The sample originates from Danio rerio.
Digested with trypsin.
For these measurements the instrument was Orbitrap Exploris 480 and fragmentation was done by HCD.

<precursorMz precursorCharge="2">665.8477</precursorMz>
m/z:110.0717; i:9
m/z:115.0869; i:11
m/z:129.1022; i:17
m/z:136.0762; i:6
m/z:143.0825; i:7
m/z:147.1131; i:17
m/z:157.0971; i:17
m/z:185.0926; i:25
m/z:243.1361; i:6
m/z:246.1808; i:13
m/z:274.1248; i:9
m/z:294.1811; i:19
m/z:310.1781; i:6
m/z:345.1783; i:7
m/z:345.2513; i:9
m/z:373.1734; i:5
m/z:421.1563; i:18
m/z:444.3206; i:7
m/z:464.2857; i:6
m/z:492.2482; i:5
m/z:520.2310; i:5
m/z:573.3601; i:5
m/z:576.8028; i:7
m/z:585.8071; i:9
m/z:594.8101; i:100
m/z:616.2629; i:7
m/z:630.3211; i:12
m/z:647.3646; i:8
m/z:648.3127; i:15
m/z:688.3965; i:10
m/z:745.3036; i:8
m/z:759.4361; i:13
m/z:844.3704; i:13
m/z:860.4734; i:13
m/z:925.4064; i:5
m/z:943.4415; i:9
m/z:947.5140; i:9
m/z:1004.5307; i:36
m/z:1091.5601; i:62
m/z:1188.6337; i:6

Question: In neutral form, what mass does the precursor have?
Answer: 1329.681 Da = 2 × (m/z − 1.00728).

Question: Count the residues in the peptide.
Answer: It has 14 residues.

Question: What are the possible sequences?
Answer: {"AAPSGSTADEVVVK": "99%"}

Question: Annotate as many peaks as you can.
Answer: 594.8101 [y12++], 1091.5601 [y11], 1004.5307 [y10], 185.0926 [int(PS)], 129.1022 [y1-H2O], 157.0971 [int(PS-CO)], 147.1131 [y1], 860.4734 [y8], 246.1808 [y2], 759.4361 [y7], 630.3211 [y13++], 115.0869 [a2], 688.3965 [y6], 585.8071 [y12-H2O++], 345.2513 [y3], 947.5140 [y9], 444.3206 [y4], 143.0825 [b2], 1188.6337 [y12], 573.3601 [y5]

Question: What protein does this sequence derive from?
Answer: Bifunctional purine biosynthesis protein ATIC (atic, B3DKL0), residues 558 to 571.

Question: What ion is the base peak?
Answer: m/z 594.8101 = y12++; the last 12 residues (PSGSTADEVVVK), charge 2+.